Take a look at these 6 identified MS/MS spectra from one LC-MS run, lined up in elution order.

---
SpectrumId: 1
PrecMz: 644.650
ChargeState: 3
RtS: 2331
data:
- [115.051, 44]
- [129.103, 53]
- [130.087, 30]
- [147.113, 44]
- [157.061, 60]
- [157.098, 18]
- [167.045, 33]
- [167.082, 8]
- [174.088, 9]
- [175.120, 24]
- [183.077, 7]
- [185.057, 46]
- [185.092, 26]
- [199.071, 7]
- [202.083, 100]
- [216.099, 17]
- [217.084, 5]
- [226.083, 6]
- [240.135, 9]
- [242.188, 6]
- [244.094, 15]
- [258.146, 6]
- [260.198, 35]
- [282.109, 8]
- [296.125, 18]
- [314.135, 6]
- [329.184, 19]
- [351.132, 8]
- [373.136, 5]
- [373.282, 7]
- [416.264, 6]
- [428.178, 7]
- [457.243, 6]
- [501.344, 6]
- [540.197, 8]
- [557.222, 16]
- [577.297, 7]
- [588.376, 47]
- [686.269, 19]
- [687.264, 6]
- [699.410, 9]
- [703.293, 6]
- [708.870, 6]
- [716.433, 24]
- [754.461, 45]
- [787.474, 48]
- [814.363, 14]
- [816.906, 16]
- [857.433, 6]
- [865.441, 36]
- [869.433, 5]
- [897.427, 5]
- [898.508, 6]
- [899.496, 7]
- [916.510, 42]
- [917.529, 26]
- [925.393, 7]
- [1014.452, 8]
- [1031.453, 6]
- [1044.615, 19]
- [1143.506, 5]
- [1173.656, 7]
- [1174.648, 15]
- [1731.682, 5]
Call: SNPSENEEKEAQSQLIK isolated at M+1
Estimated confidence: high
Marked peaks: 129.10 (y1-H2O+), 130.09 (y1-NH3+), 147.11 (y1+), 157.10 (int. PS-CO), 167.08 (int. PS-H2O), 174.09 (a2+), 185.06 (b2-NH3+), 185.09 (int. PS), 199.07 (int. SE-H2O), 202.08 (b2+), 216.10 (int. QS), 217.08 (int. SE), 226.08 (int. EN-H2O), 240.14 (int. EK-H2O), 242.19 (y2-H2O+), 244.09 (int. EN), 258.15 (int. EK), 260.20 (y2+), 282.11 (b3-NH3+), 296.13 (int. PSE-H2O), 314.14 (int. PSE), 329.18 (int. KEA), 373.14 (int. ENE), 373.28 (y3+), 428.18 (int. NPSE), 457.24 (int. KEAQ), 501.34 (y4+), 557.22 (int. PSENE), 577.30 (y15+++), 588.38 (y5+), 686.27 (int. PSENEE), 699.41 (y6-NH3+), 708.87 (y12++), 716.43 (y6+), 787.47 (y7+), 816.91 (y14++), 865.44 (y15++), 898.51 (y8-H2O+), 899.50 (y8-NH3+), 916.51 (y8+), 1044.62 (y9+), 1173.66 (y10+)

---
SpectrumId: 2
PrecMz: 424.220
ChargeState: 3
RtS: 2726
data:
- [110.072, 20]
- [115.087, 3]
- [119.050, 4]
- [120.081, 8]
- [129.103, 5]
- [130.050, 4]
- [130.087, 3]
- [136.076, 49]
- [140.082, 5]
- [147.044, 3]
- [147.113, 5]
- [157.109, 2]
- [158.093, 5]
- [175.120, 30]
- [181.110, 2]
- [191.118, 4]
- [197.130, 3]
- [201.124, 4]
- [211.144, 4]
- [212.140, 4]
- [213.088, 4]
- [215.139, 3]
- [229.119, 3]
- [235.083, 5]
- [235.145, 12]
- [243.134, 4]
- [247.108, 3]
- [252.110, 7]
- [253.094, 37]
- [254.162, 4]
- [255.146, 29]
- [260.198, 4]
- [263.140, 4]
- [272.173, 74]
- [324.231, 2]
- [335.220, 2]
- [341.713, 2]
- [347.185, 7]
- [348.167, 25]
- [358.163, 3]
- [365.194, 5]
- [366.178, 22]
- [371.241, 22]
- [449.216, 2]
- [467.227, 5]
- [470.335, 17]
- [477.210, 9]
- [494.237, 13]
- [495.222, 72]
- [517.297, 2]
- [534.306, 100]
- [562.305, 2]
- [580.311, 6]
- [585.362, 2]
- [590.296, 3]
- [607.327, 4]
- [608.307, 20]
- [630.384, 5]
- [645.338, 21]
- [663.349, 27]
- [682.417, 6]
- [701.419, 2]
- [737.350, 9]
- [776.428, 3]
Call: HN[Deamidated]IEIEYVPR
Estimated confidence: very high
Marked peaks: 110.07 (Imm-H), 136.08 (Imm-Y), 157.11 (y1-H2O+), 158.09 (y1-NH3+), 175.12 (y1+), 197.13 (int. VP), 201.12 (int. N[Deamidated]I-CO), 215.14 (int. IE-CO), 229.12 (int. N[Deamidated]I), 235.08 (b2-H2O+), 235.15 (int. YV-CO), 243.13 (int. IE), 253.09 (b2+), 254.16 (y2-H2O+), 255.15 (y2-NH3+), 263.14 (int. YV), 272.17 (y2+), 348.17 (b3-H2O+), 358.16 (int. N[Deamidated]IE), 366.18 (b3+), 371.24 (y3+), 467.23 (a4+), 477.21 (b4-H2O+), 495.22 (b4+), 534.31 (y4+), 580.31 (a5+), 590.30 (b5-H2O+), 608.31 (b5+), 645.34 (y5-H2O+), 663.35 (y5+), 737.35 (b6+), 776.43 (y6+)

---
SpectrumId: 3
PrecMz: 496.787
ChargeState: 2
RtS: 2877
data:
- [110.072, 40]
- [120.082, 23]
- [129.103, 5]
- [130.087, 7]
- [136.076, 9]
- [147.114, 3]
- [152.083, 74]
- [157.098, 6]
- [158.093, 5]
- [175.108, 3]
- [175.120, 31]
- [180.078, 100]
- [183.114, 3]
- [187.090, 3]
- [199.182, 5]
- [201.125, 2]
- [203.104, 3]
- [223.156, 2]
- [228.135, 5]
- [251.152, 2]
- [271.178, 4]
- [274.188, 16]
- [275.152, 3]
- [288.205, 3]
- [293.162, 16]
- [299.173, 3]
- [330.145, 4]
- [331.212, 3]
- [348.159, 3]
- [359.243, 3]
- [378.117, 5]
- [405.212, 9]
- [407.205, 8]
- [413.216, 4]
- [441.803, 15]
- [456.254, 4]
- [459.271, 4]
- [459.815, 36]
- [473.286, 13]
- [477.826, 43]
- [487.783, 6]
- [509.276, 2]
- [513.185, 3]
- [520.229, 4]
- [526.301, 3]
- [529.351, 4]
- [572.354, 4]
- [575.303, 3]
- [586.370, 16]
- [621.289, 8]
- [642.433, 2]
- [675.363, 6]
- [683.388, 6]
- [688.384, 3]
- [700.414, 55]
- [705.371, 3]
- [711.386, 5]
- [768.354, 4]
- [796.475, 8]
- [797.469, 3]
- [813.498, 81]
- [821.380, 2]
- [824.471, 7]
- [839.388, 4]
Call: [Acetyl]-HLNINAIR
Estimated confidence: very high
Marked peaks: 110.07 (Imm-H), 152.08 (a1+), 158.09 (y1-NH3+), 175.12 (y1+), 180.08 (b1+), 228.14 (int. LN), 271.18 (y2-NH3+), 275.15 (b2-H2O+), 288.21 (y2+), 293.16 (b2+), 299.17 (int. INA), 359.24 (y3+), 407.21 (b3+), 413.22 (int. NINA), 456.25 (y4-NH3+), 473.29 (y4+), 487.78 (prec-H2O++), 586.37 (y5+), 683.39 (y6-NH3+), 700.41 (y6+), 705.37 (b6+), 796.48 (y7-NH3+), 813.50 (y7+)

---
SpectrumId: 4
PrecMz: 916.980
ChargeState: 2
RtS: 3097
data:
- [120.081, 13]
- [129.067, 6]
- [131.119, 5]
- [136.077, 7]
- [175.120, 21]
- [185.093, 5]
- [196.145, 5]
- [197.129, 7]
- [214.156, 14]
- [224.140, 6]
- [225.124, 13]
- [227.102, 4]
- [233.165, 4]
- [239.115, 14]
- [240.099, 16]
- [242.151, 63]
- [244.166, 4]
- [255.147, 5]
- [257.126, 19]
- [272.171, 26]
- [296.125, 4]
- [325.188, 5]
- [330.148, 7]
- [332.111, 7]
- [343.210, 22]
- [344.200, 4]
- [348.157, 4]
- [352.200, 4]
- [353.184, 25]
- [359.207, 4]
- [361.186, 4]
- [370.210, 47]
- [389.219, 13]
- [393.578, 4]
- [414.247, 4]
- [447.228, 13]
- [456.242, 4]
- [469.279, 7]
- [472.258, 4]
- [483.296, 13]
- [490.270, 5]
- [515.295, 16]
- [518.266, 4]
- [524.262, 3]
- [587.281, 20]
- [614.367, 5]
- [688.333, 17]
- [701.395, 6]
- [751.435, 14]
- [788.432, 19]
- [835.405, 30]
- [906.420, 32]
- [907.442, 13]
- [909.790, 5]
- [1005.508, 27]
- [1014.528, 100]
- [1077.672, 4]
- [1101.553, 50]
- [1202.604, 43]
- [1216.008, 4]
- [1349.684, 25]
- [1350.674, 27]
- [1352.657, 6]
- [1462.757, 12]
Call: IQQLFTSPESSVTAAPR isolated at M+1
Estimated confidence: high
Marked peaks: 120.08 (Imm-F), 175.12 (y1+), 185.09 (int. SP), 214.16 (a2+), 224.14 (b2-H2O+), 225.12 (b2-NH3+), 227.10 (int. PE), 242.15 (b2+), 255.15 (y2-NH3+), 257.13 (int. QQ), 272.17 (y2+), 343.21 (y3+), 352.20 (b3-H2O+), 353.18 (b3-NH3+), 370.21 (b3+), 389.22 (int. QLF), 414.25 (y4+), 483.30 (b4+), 490.27 (int. QLFT), 515.30 (y5+), 614.37 (y6+), 701.40 (y7+), 788.43 (y8+), 1014.53 (y10+), 1101.55 (y11+), 1202.60 (y12+), 1349.68 (y13+), 1462.76 (y14+)

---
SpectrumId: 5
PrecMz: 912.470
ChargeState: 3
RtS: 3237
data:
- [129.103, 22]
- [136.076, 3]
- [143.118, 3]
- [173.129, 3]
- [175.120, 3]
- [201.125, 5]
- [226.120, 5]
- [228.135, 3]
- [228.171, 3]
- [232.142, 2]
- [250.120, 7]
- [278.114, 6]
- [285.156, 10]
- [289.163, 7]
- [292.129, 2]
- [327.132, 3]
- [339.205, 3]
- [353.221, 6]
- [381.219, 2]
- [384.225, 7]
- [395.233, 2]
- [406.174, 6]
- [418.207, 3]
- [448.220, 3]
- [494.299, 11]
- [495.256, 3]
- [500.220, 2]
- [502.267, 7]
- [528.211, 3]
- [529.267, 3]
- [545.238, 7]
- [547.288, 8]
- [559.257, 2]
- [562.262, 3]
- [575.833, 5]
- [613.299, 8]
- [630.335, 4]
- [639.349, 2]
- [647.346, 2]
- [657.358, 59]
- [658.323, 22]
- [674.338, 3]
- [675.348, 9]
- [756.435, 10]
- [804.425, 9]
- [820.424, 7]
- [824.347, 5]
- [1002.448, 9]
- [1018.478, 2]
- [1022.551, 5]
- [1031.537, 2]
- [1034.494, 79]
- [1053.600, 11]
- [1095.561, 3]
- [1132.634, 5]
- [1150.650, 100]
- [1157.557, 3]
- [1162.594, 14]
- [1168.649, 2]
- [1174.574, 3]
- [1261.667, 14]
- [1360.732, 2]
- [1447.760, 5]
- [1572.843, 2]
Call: ISTDKETNEGVLSVVKPLNYEENR isolated at M+1
Estimated confidence: high
Marked peaks: 136.08 (Imm-Y), 173.13 (a2+), 175.12 (y1+), 201.13 (b2+), 289.16 (y2+), 418.21 (y3+), 674.34 (b6+), 824.35 (y6+), 1018.48 (b9+), 1034.49 (y8+), 1095.56 (y19++), 1162.59 (y9+), 1174.57 (b11+), 1261.67 (y10+), 1360.73 (y11+), 1447.76 (y12+)

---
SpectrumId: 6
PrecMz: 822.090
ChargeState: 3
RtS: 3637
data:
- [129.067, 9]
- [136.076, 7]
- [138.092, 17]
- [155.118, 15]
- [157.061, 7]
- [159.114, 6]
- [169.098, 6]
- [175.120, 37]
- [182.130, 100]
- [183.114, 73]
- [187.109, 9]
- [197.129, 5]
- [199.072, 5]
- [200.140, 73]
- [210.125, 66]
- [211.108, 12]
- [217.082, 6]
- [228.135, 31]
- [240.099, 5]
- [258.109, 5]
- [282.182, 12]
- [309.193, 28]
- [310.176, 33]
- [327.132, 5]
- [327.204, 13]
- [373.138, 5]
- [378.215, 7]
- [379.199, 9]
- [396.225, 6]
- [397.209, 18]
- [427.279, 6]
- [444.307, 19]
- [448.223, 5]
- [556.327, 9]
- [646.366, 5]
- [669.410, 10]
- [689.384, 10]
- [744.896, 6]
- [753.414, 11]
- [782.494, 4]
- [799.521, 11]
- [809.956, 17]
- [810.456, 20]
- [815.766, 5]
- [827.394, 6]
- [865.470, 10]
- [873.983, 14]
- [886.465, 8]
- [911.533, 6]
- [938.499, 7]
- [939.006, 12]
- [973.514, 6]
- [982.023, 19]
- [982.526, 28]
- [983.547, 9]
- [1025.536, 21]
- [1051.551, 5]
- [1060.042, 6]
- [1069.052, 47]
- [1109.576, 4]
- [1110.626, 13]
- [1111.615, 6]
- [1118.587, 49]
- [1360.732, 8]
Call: QVVSSSEQLQSYQAEIIELRR isolated at M+1
Estimated confidence: high
Marked peaks: 136.08 (Imm-Y), 159.11 (int. VS-CO), 169.10 (int. VS-H2O), 175.12 (y1+), 187.11 (int. VS), 199.07 (int. SE-H2O), 200.14 (a2+), 210.13 (b2-H2O+), 211.11 (b2-NH3+), 217.08 (int. SE), 228.14 (b2+), 240.10 (int. EQ-H2O), 258.11 (int. EQ), 309.19 (b3-H2O+), 310.18 (b3-NH3+), 327.20 (b3+), 396.23 (b4-H2O+), 397.21 (b4-NH3+), 427.28 (y3-NH3+), 444.31 (y3+), 556.33 (y4-NH3+), 669.41 (y5-NH3+), 689.38 (y11++), 744.90 (y12-NH3++), 753.41 (y12++), 782.49 (y6-NH3+), 799.52 (y6+), 809.96 (y13++), 810.46 (y13++ isotope), 815.77 (prec-H2O+++), 827.39 (b8-H2O+), 865.47 (y14-NH3++), 873.98 (y14++), 911.53 (y7-NH3+), 938.50 (y15++), 939.01 (y15++ isotope), 973.51 (y16-NH3++), 982.02 (y16++), 982.53 (y16++ isotope), 1025.54 (y17++), 1060.04 (y18-H2O++), 1069.05 (y18++), 1109.58 (y19-H2O++), 1110.63 (y9-NH3+), 1118.59 (y19++), 1360.73 (y11-NH3+)

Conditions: The material is from Homo sapiens. The proteins had been digested by trypsin. Fragmentation technique: HCD.